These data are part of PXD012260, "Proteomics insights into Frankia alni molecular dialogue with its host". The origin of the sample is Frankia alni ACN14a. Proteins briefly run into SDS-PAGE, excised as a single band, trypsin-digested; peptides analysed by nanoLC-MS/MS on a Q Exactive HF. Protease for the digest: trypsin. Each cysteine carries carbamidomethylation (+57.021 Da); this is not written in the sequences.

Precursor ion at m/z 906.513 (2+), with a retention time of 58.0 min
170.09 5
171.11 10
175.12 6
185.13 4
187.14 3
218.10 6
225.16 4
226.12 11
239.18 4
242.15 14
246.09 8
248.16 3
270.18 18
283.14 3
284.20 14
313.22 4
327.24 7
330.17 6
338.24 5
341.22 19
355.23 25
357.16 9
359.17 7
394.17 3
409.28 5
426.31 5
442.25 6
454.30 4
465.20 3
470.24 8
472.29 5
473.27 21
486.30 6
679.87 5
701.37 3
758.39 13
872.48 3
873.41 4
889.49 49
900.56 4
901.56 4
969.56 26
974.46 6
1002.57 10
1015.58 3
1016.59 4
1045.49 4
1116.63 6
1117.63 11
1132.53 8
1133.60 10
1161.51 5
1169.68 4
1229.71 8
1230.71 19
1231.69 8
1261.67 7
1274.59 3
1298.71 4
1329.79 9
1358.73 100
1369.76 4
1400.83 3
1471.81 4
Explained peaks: 171.11: b2; 175.12: y1; 185.13: internal AL; 226.12: internal PGA; 242.15: internal AVA; 270.18: b3; 284.20: internal VAL; 313.22: a4; 341.22: b4; 355.23: internal AVAL; 357.16: internal PGAM; 426.31: a5; 454.30: b5; 470.24: internal PGAML; 679.87: y14^2+; 889.49: y9; 1002.57: y10; 1116.63: b13-H2O; 1261.67: y13; 1358.73: y14; 1471.81: y15
Putative peptide: VAVALPGAMLPGGFAITAR [secure]
Mods: none | Chemical formula: C83H138N22O21S | Theoretical neutral mass: 1811.0128 Da | Cleavages seen: 8 of 18 | From protein: Phenylalanine--tRNA ligase beta subunit (pheT, Q0RFA4) | Protein's organism: Frankia alni | Residues the ladder does not order: V1-A2, G7-M9, P11-A18
Probable co-eluting peptide: NMITGAAQMDGAILVVSATDGPMPQTK (3+), giving 246.09: b2; 248.16: y2; 359.17: b3; 473.27: y4; 701.37: y6; 758.39: y7; 873.41: y8; 974.46: y9; 1045.49: y10; 1132.53: y11; 1161.51: b12; 1274.59: b13